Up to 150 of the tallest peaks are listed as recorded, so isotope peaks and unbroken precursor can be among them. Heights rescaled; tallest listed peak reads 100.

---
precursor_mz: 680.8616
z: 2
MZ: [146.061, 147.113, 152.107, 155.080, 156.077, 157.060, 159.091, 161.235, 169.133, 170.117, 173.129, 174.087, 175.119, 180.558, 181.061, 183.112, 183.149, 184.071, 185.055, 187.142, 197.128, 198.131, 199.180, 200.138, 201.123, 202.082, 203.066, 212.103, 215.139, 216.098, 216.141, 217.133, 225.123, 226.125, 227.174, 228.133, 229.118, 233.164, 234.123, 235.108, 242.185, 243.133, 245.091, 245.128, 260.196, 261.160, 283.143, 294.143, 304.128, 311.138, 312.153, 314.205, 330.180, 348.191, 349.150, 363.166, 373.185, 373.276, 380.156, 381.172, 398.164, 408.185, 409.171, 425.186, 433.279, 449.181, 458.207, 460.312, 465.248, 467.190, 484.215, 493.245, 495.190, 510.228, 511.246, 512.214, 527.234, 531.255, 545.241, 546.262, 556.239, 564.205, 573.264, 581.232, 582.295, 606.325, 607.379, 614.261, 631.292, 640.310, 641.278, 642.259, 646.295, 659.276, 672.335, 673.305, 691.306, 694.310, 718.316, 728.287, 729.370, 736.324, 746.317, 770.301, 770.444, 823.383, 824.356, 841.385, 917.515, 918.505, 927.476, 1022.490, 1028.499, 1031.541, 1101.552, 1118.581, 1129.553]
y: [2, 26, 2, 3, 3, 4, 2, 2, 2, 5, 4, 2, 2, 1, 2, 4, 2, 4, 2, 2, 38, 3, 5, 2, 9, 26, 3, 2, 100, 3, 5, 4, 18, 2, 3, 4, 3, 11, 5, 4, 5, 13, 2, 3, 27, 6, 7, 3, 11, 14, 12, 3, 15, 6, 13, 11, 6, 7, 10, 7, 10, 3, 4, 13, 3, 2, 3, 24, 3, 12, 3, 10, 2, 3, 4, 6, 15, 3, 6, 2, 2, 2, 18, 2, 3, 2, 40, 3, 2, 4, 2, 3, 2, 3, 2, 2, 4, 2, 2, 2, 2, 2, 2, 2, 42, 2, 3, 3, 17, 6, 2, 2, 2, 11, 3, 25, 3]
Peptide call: ELSNFYFSIIK
Match probability: 0.99
Formula: C66H97N13O18; Precursor mass error: +0.9 ppm; Explained intensity: 61%; Backbone bonds with an ion: 9 of 10; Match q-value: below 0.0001; Protein: Isoleucine--tRNA ligase, mitochondrial (IARS2, Q9NSE4); Observed mass: 1359.709 Da; Residues the ladder does not order: E1-L2
Ions assigned: 147.113 is y1 | 260.196 is y2 | 373.276 is y3 | 460.312 is y4 | 607.379 is y5 | 770.444 is y6 | 917.515 is y7 | 1031.541 is y8 | 1118.581 is y9 | 243.133 is b2 | 242.185 is y2-H2O | 1101.552 is y9-NH3 | 225.123 is b2-H2O | 312.153 is b3-H2O | 573.264 is b5-H2O | 736.324 is b6-H2O | 215.139 is a2 | 173.129 is internal LS-CO | 174.087 is internal SN-CO | 183.112 is internal LS-H2O | 184.071 is internal SN-H2O | 199.180 is internal II-CO | 201.123 is internal LS | 202.082 is internal SN | 227.174 is internal II | 235.108 is internal FS | 283.143 is internal FY-CO | 311.138 is internal FY | 314.205 is internal SII | 330.180 is internal FSI-H2O | 348.191 is internal FSI | 349.150 is internal SNF | 458.207 is internal FYF | 512.214 is internal SNFY | 545.241 is internal FYFS | 216.141 is a2 iso1 | 226.125 is b2-H2O iso1

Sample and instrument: Taxon: Homo sapiens. Sample conditions: material: cells; extract: streptavidin pull-down of biotinylated proteins. Protease for the digest: trypsin. Mass spectrometer used: Q Exactive HF. Multiply charged fragments may be listed at their singly charged m/z, since the data were charge-deconvoluted.